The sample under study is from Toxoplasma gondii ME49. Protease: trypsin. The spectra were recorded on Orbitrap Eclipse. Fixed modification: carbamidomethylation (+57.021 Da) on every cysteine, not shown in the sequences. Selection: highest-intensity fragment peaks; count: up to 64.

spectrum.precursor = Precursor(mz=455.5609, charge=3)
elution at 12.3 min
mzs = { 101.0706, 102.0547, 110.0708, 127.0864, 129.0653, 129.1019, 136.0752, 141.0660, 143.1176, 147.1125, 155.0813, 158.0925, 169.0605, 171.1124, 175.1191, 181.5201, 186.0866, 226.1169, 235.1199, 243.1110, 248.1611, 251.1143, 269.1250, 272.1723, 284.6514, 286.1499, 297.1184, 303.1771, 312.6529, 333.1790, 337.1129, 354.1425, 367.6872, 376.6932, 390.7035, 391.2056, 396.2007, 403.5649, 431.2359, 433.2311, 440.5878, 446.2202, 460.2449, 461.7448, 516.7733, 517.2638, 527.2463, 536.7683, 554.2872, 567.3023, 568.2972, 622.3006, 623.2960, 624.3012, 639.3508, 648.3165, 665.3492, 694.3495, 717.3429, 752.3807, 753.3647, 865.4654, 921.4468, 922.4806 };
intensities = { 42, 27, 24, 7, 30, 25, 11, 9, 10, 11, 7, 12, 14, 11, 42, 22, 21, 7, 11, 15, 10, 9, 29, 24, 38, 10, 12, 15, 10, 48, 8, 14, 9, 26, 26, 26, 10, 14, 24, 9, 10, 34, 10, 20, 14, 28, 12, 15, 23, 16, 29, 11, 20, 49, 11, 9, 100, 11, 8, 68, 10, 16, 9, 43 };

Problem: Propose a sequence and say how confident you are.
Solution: GAEGQGLSPHQQR
Match confidence: 0.99
Competing matches: n/a

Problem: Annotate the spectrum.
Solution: 101.0706: a2+, 102.0547: imm(E), 110.0708: imm(H), 129.0653: b2+, 143.1176: GL-CO internal, 158.0925: y1-NH3+, 171.1124: GL internal, 175.1191: y1+, 186.0866: GQ internal, 235.1199: PH internal, 243.1110: GQG internal, 284.6514: y4++, 286.1499: y2-NH3+, 297.1184: b4-H2O+, 303.1771: y2+, 333.1790: y5++, 367.6872: y6-H2O++, 376.6932: y6++, 431.2359: y3+, 433.2311: y7++, 461.7448: y8++, 516.7733: y9-H2O++, 517.2638: y9-NH3++, 554.2872: y10++, 568.2972: y4+, 648.3165: y5-NH3+, 665.3492: y5+, 752.3807: y6+, 865.4654: y7+, 922.4806: y8+